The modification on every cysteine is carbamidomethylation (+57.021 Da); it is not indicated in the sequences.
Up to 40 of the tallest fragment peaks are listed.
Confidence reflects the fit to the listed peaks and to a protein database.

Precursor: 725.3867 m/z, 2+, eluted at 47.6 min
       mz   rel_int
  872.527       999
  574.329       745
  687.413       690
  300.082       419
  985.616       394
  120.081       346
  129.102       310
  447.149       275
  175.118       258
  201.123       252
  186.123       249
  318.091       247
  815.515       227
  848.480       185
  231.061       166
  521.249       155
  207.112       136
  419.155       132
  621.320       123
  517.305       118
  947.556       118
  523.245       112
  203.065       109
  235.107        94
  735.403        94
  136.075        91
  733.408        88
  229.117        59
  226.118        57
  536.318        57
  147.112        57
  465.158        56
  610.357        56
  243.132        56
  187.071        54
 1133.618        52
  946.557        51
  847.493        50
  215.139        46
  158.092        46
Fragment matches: y9 (872.527), y6 (574.329), y7 (687.413), b3-H2O (300.082), y10 (985.616), imm. F (120.081), b4-H2O (447.149), y1 (175.118), int. GK (186.123), b3 (318.091), y8 (815.515), b2 (231.061), int. SF-CO (207.112), y5 (517.305), a2 (203.065), int. SF (235.107), b4 (465.158), y12^2+ (610.357), int. TL (215.139), y1-NH3 (158.092)
Candidate: DDSFLGKLGGTLAR, 0.99
Molecular formula: C63H104N18O21 | Calculated mass: 1448.7623 Da | Precursor mass error: -2.4 ppm | Bond coverage: 9 of 13 | Neutral mass: 1448.759 Da

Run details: The biological material was derived from Homo sapiens. The peptides result from digestion with trypsin. Peptides were fragmented with HCD.